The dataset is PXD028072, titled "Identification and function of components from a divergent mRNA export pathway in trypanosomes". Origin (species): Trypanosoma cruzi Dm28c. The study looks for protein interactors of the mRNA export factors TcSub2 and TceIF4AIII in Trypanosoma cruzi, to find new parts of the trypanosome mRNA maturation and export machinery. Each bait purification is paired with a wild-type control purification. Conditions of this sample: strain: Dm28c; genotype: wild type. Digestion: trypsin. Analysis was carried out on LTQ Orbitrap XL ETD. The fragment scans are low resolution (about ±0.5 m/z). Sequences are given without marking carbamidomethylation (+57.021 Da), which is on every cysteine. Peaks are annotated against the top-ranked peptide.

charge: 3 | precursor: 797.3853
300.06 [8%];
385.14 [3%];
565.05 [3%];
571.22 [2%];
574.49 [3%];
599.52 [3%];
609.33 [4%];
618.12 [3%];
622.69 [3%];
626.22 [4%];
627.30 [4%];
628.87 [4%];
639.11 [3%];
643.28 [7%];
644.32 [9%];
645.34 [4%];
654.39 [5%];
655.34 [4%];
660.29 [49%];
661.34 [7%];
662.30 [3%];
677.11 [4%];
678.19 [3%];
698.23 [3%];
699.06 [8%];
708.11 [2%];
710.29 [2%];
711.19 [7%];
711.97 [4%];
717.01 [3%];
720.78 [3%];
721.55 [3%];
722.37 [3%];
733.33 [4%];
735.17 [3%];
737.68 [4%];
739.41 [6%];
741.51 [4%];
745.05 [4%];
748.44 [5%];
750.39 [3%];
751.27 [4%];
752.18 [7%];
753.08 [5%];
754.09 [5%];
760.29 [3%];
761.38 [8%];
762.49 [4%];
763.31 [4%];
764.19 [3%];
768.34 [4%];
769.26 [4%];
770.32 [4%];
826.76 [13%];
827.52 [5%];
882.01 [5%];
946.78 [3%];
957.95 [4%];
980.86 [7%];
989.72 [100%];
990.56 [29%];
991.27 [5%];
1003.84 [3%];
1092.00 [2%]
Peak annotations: {"699.06": "y12++", "989.72": "y18++", "660.29": "y18+++", "300.06": "b3", "826.76": "b16++ or y15++"}
Possible peptides: {"VEAIPTQSPAPTQPHPNSDM[+15.9949]TR": 0.70, "VEAIPTQSPAPTQPH[+15.9949]PNSDMTR": 0.10}
The peaks do not settle the modification site.
Precursor neutral mass: 2389.134 Da